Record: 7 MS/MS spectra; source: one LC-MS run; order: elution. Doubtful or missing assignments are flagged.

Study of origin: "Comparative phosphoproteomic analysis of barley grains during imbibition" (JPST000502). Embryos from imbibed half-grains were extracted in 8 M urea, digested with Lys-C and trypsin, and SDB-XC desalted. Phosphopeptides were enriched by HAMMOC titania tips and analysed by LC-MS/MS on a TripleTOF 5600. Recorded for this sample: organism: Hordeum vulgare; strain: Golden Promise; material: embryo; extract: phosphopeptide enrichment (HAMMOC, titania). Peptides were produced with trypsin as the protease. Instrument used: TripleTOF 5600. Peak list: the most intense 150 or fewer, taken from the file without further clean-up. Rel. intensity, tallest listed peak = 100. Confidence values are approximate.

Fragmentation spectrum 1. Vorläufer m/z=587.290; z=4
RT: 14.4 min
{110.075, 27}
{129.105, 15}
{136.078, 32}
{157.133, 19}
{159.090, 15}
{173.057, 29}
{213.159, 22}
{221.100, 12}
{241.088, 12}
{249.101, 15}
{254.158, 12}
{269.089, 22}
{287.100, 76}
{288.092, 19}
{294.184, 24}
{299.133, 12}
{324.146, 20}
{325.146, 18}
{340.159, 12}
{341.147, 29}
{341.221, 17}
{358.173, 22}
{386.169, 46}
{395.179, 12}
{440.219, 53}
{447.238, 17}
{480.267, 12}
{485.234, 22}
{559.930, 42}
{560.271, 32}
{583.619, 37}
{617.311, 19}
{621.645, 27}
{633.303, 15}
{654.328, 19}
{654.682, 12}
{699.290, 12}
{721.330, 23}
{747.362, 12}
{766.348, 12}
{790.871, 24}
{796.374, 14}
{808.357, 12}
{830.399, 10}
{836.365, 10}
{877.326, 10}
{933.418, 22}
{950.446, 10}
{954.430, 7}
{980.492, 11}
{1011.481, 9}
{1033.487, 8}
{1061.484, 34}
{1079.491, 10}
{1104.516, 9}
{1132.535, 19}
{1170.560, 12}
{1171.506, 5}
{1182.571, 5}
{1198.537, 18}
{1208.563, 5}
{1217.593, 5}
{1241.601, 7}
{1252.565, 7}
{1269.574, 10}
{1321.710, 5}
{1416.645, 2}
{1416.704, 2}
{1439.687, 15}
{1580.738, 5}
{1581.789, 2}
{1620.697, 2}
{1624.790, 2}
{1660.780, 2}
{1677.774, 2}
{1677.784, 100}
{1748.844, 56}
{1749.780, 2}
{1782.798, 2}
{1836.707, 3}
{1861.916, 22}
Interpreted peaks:
294.184: y2+ +FK
480.267: y3+ +W
617.311: y4+ +H
1011.481: y7+ +EHQ
747.362: y11++
1580.738: y12+ +S
790.871: y12++
1677.784: y13+ +P
559.930: y13+++
1748.844: y14+ +A
583.619: y14+++
1861.916: y15+ +L
654.328: y16+++ +V
173.057: b2+ +DG
287.100: b3+ +N
386.169: b4+ +V
485.234: b5+ +V
633.303: y9-NH3++
1660.780: y13-NH3+
830.399: y13-H2O++
269.089: b3-H2O+
950.446: b10-NH3+
358.173: a4+
213.159: VL internal
324.146: HW internal
110.075: imm(H)
159.090: imm(W)
Proposed peptide: DGNVVLAPSNPRDEHQHWFK
ID confidence: 99%
Close rivals: nothing close
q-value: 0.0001
Neutral mass: 2345.131 Da
Order not fixed by the main ion series: D1-G2, N10-D13, E14-Q16, F19-K20

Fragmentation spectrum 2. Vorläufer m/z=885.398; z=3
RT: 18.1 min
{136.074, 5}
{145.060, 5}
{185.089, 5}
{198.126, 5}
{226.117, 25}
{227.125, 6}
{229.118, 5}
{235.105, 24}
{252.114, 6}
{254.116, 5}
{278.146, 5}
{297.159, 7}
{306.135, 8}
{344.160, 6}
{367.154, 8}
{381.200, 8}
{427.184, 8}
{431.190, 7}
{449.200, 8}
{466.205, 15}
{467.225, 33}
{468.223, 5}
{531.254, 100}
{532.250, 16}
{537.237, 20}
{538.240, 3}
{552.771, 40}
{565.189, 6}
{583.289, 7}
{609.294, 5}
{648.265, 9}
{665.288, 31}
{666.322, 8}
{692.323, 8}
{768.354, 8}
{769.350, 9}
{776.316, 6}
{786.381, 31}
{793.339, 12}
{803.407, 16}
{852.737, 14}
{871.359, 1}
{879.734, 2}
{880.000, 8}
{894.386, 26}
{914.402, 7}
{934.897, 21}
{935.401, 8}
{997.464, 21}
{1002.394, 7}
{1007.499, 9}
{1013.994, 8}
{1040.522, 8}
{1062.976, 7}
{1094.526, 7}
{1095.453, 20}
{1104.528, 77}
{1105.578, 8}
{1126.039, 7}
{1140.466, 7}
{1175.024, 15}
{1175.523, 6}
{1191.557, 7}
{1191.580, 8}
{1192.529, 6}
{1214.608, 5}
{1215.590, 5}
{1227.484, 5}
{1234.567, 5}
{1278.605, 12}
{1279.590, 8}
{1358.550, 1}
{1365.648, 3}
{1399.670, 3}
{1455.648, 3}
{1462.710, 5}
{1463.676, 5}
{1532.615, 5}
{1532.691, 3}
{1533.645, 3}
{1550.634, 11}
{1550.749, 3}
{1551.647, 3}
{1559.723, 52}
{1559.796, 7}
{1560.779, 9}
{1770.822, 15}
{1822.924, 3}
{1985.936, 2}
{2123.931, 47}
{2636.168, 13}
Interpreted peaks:
466.205: y4+
537.237: y5+ +A
665.288: y6+ +Q
793.339: y7+ +Q
894.386: y8+ +T
1007.499: y9+ +L
1104.528: y10+ +P
552.771: y10++
1191.557: y11+ +S
1278.605: y12+ +S
1365.648: y13+ +S
1462.710: y14+ +P
1559.723: y15+ +P
934.897: y18++ +GAT[Phospho]
2123.931: y21+ +PGT
1175.024: y23++ +PQ
235.105: b2+ +YA
531.254: b5+ +APQ
786.381: b8+ +PGT
1095.453: b11+ +GAT[Phospho]
1550.634: b16+
648.265: y6-NH3+
776.316: y7-NH3+
1214.608: y12-CH4SO+
1770.822: y18-H3PO4+
1126.039: y23-H3PO4++
768.354: b8-H2O+
769.350: b8-NH3+
997.464: b11-H3PO4+
1094.526: b12-H3PO4+
1191.580: b13-H3PO4+
1358.550: b14-H2O+
1532.615: b16-H2O+
1533.645: b16-NH3+
278.146: a3+
852.737: p-H3PO4+++
879.734: p-NH3+++
226.117: PQ internal
136.074: imm(Y)
538.240: y5+ isotope
935.401: y18++ isotope
1175.523: y23++ isotope
1551.647: b16+ isotope
Proposed peptide: YAAPQPGTGAT[Phospho]PPSSSPLTQQAM[Oxidation]DGK
ID confidence: 95%
Close rivals: nothing close
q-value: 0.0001
Neutral mass: 2653.172 Da
Order not fixed by the main ion series: Y1-A2, P4-Q5, P6-T8, G9-T11, M23-K26

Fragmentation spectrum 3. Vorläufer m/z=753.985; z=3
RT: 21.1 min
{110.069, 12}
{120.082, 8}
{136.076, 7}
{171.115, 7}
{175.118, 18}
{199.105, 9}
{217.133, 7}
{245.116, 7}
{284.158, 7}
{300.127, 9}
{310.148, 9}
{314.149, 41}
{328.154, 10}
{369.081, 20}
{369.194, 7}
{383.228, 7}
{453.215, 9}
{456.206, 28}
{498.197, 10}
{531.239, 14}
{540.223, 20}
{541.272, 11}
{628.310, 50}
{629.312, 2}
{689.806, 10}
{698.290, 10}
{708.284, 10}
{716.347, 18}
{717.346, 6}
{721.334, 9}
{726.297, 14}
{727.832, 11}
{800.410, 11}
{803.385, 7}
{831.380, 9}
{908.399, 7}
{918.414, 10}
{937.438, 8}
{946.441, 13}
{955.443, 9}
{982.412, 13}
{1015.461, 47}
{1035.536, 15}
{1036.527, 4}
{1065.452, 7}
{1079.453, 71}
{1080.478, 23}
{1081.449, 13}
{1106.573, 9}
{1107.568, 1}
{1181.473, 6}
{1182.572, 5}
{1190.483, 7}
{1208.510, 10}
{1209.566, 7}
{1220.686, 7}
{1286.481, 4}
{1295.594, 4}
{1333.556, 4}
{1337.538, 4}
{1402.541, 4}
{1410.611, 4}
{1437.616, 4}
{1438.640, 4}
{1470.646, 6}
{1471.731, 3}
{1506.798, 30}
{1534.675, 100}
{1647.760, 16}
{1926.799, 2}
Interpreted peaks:
175.118: y1+ +R
369.194: y3+ +GH
982.412: y8+
1079.453: y9+ +P
540.223: y9++
1437.616: y12+ +TEQ
1534.675: y13+ +P
1647.760: y14+ +I
946.441: y16++ +PF
369.081: b3+ +S[Phospho]NS
726.297: b6+ +PFI
1181.473: b10+
453.215: y4-NH3+
716.347: y6-CH4SO+
831.380: y7-CH4SO+
918.414: y8-CH4SO+
1015.461: y9-CH4SO+
531.239: y9-H2O++
1190.483: y10-NH3+
937.438: y16-H2O++
628.310: b6-H3PO4+
708.284: b6-H2O+
955.443: b9-H3PO4+
698.290: a6+
721.334: p-H3PO4+++
328.154: PTE internal
110.069: imm(H)
120.082: imm(F)
136.076: imm(Y)
629.312: b6-H3PO4+ isotope
717.346: y6-CH4SO+ isotope
Proposed peptide: S[Phospho]NSPFIPTEQPSDYM[Oxidation]TGHR
ID confidence: 55%
Close rivals: SNS[Phospho]PFIPTEQPSDYM[Oxidation]TGHR, probability 45%
The fragments leave the site open.
Neutral mass: 2258.933 Da

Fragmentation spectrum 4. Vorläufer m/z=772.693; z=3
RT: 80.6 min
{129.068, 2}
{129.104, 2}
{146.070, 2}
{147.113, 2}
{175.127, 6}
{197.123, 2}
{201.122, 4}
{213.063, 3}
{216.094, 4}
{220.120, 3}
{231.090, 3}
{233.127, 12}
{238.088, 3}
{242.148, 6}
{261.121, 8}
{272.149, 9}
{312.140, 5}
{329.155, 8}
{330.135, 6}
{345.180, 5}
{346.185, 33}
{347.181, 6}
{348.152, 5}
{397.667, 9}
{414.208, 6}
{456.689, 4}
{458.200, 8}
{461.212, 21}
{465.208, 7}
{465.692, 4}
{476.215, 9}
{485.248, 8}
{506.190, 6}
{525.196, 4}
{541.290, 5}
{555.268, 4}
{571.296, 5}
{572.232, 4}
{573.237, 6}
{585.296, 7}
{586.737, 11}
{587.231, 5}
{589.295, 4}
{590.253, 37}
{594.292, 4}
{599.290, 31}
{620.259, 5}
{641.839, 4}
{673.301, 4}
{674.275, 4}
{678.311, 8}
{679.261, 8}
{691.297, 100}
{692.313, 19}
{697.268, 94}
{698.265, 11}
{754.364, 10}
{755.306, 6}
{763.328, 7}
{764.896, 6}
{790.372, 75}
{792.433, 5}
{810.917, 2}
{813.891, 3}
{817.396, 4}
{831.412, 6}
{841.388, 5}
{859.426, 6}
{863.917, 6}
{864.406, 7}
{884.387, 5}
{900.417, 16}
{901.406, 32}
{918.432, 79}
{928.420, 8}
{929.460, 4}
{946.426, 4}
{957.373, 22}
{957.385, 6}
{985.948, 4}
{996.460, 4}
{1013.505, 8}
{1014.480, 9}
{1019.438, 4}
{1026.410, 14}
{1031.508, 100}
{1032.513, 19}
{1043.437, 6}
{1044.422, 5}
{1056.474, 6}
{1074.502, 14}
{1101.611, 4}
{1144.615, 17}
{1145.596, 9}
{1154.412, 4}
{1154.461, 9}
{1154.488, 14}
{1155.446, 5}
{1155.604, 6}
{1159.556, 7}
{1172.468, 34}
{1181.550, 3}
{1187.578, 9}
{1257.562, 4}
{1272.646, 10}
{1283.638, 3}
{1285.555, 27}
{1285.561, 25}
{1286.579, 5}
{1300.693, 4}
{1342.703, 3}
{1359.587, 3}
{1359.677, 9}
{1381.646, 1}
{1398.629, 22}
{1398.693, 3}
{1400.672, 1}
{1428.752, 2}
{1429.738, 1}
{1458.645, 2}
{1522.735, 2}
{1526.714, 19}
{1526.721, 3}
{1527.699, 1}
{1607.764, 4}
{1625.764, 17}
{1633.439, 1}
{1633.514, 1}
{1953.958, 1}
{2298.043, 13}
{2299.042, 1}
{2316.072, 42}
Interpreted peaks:
346.185: y3+ +GNR
461.212: y4+ +D
590.253: y5+ +E
691.297: y6+ +T
790.372: y7+ +V
918.432: y8+ +Q
1031.508: y9+ +L
1144.615: y10+ +I
1272.646: y11+ +Q
1359.677: y12+ +S
1522.735: y13+ +Y
697.268: b6+
397.667: b7++ +P
957.385: b8+ +Y
1044.422: b9+ +S
1172.468: b10+ +Q
586.737: b10++
1285.555: b11+ +I
1398.629: b12+ +L
1526.714: b13+ +Q
1625.764: b14+ +V
863.917: b15++ +T
928.420: b16++ +E
985.948: b17++ +D
329.155: y3-NH3+
572.232: y5-H2O+
573.237: y5-NH3+
673.301: y6-H2O+
674.275: y6-NH3+
900.417: y8-H2O+
901.406: y8-NH3+
1013.505: y9-H2O+
1014.480: y9-NH3+
414.208: b4-H3PO4+
485.248: b5-H3PO4+
599.290: b6-H3PO4+
679.261: b6-H2O+
946.426: b9-H3PO4+
1026.410: b9-H2O+
1074.502: b10-H3PO4+
1154.461: b10-H2O+
1155.446: b10-NH3+
1187.578: b11-H3PO4+
594.292: b11-H3PO4++
1300.693: b12-H3PO4+
1428.752: b13-H3PO4+
1607.764: b14-H2O+
1257.562: a11+
2316.072: p+
201.122: VT internal
476.215: PYSQ internal
589.295: PYSQI internal
1032.513: y9+ isotope
Proposed peptide: RTSS[Phospho]ANPYSQILQVTEDGNR
ID confidence: 45%
Close rivals: RTS[Phospho]SANPYSQILQVTEDGNR, probability 35%; RT[Phospho]SSANPYSQILQVTEDGNR, probability 20%
The fragments leave the site open.
Neutral mass: 2315.057 Da

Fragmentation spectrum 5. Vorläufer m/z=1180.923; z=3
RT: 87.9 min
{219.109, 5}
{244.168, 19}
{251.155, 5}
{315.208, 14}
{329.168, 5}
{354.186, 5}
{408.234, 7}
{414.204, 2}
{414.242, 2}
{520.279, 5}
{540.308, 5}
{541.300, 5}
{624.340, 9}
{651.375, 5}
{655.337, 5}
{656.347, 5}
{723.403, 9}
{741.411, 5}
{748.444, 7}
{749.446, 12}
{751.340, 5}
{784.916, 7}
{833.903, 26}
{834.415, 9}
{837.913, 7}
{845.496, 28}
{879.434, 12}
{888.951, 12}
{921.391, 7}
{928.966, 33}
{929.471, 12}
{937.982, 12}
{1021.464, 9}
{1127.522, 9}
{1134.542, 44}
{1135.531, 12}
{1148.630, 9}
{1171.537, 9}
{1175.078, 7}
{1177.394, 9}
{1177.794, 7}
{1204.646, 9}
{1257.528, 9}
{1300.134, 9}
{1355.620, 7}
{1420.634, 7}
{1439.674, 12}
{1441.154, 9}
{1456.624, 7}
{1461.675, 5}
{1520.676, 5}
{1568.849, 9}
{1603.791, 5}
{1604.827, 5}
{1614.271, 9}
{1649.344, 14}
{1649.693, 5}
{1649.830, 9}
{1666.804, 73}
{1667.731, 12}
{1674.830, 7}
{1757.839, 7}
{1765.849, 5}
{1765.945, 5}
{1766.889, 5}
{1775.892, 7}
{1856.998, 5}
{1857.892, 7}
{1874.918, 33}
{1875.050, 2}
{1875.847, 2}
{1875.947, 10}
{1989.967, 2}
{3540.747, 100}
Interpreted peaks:
244.168: y2+ +PK
315.208: y3+ +A
651.375: y7+
748.444: y8+ +P
845.496: y9+ +P
1127.522: y11+ +DS[Phospho]
1355.620: y13+ +VE
1666.804: y16+ +PIT
833.903: y16++
1765.849: y17+ +V
251.155: b2+ +IH
1021.464: b9+
1134.542: b10+ +I
1603.791: b15+
1674.830: b16+ +A
837.913: b16++
1775.892: b17+ +T
1874.918: b18+ +V
937.982: b18++
1439.674: y14-NH3+
1568.849: y16-H3PO4+
784.916: y16-H3PO4++
1757.839: b17-H2O+
879.434: b17-H2O++
1857.892: b18-NH3+
928.966: b18-H2O++
3540.747: p+
541.300: PISTAA internal
929.471: b18-H2O++ isotope
Proposed peptide: IHVSENPEDIPISTAATVPITVEDS[Phospho]PPPPAAAPK
ID confidence: 90%
Close rivals: nothing close
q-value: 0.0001
Neutral mass: 3539.747 Da
Order not fixed by the main ion series: I1-H2, V3-D9, P11-A15, P19-T21, V22-E23, D24-S25, P28-A31, P33-K34

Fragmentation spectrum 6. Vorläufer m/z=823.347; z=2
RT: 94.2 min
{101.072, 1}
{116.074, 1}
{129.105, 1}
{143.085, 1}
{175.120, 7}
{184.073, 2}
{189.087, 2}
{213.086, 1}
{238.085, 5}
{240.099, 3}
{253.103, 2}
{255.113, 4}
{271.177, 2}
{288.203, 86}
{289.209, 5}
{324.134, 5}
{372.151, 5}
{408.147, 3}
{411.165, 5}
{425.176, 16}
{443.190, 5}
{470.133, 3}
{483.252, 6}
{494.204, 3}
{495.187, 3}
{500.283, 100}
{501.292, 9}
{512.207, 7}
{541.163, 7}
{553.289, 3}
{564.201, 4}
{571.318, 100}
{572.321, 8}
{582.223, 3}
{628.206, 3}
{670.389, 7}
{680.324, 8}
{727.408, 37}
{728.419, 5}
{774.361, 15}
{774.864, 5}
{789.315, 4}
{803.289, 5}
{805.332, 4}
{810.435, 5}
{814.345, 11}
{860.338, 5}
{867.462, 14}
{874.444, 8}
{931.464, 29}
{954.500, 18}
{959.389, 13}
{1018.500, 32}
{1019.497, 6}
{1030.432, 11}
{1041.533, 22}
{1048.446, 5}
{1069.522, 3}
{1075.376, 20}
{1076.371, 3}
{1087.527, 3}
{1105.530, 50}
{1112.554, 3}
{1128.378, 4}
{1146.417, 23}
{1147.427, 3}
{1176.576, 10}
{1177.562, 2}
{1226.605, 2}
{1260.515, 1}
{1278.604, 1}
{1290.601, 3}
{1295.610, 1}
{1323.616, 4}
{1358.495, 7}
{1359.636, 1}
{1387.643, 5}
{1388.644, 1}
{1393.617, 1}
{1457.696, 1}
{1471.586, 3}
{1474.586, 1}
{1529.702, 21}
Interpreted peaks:
175.120: y1+ +R
288.203: y2+ +I
500.283: y4+ +PD
571.318: y5+ +A
670.389: y6+ +V
727.408: y7+ +G
874.444: y8+ +M[Oxidation]
931.464: y9+ +G
1018.500: y10+ +S
1105.530: y11+ +S
1176.576: y12+ +A
1290.601: y13+ +N
189.087: b2+ +TS
470.133: b4+ +S[Phospho]N
541.163: b5+ +A
628.206: b6+ +S
1075.376: b11+
1146.417: b12+ +A
1358.495: b14+ +PD
1471.586: b15+ +I
271.177: y2-NH3+
483.252: y4-NH3+
954.500: y10-CH4SO+
1041.533: y11-CH4SO+
1087.527: y11-H2O+
1226.605: y13-CH4SO+
1359.636: y14-H3PO4+
1393.617: y14-CH4SO+
680.324: y14-H3PO4++
372.151: b4-H3PO4+
443.190: b5-H3PO4+
1048.446: b12-H3PO4+
1260.515: b14-H3PO4+
774.361: p-H3PO4++
814.345: p-H2O++
213.086: PD internal
289.209: y2+ isotope
572.321: y5+ isotope
774.864: p-H3PO4++ isotope
1019.497: y10+ isotope
1076.371: b11+ isotope
1147.427: b12+ isotope
Proposed peptide: TSS[Phospho]NASSGM[Oxidation]GVAPDIR
ID confidence: 95%
Close rivals: nothing close
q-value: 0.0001
Neutral mass: 1644.679 Da
Order not fixed by the main ion series: T1-S2, P13-D14

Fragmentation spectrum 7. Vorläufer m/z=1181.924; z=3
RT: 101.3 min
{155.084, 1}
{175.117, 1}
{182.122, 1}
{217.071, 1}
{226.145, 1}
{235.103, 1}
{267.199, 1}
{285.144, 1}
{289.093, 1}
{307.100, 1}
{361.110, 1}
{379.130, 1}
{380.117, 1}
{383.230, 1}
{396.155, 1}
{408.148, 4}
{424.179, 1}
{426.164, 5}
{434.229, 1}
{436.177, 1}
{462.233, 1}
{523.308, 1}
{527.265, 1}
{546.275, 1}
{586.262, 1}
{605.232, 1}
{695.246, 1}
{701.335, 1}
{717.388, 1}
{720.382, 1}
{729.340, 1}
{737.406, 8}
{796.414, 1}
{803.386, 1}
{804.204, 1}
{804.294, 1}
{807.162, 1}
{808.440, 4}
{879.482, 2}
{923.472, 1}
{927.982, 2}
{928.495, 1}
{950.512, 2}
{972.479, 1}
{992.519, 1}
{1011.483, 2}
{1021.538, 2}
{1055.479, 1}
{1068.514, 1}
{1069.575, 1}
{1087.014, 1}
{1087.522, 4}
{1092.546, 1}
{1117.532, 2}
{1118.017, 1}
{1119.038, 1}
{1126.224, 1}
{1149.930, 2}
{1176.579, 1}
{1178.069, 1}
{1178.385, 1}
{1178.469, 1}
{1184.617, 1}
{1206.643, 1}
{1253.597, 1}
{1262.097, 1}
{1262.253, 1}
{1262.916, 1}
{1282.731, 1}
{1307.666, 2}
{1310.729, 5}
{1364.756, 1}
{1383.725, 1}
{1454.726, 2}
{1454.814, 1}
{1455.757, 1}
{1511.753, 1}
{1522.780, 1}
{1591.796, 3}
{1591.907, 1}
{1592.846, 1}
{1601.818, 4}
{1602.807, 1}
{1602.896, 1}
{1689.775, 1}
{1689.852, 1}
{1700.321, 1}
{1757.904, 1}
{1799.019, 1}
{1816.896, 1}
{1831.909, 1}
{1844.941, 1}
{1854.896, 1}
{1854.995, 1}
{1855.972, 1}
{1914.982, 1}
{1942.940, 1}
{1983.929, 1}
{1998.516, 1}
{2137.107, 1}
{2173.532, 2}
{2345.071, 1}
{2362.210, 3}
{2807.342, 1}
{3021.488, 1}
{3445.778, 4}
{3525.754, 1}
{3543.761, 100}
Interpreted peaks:
175.117: y1+ +R
527.265: y5+
737.406: y7+ +PL
808.440: y8+ +A
879.482: y9+ +A
950.512: y10+ +A
1021.538: y11+ +A
1206.643: y13+ +NA
1307.666: y14+ +T
1454.726: y15+ +F
1601.818: y16+ +F
1757.904: y18+ +GV
1854.995: y19+ +P
927.982: y19++
1011.483: y20++ +S[Phospho]
1117.532: y22++ +PD
3021.488: y30+
523.308: b5+
1069.575: b11+
1310.729: b13+ +LQ
1522.780: b15+ +PD
1689.775: b16+ +S[Phospho]
1942.940: b19+ +PGV
1119.038: b21++ +FF
1262.097: b24++ +TNA
2807.342: b28+
720.382: y7-NH3+
1068.514: y22-H3PO4++
2345.071: y23-NH3+
1591.796: b16-H3PO4+
796.414: b16-H3PO4++
1844.941: b19-H3PO4+
1253.597: b24-NH3++
1282.731: a13+
3543.761: p+
Proposed peptide: APTPRPPPPASLQPDS[Phospho]PGVFFTNAAAAAPLGSAHR
ID confidence: 90%
Close rivals: nothing close
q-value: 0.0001
Neutral mass: 3542.750 Da
Order not fixed by the main ion series: A1-R5, P6-S11, L12-Q13, P14-D15, G18-V19, N23-A24, P29-L30, G31-H34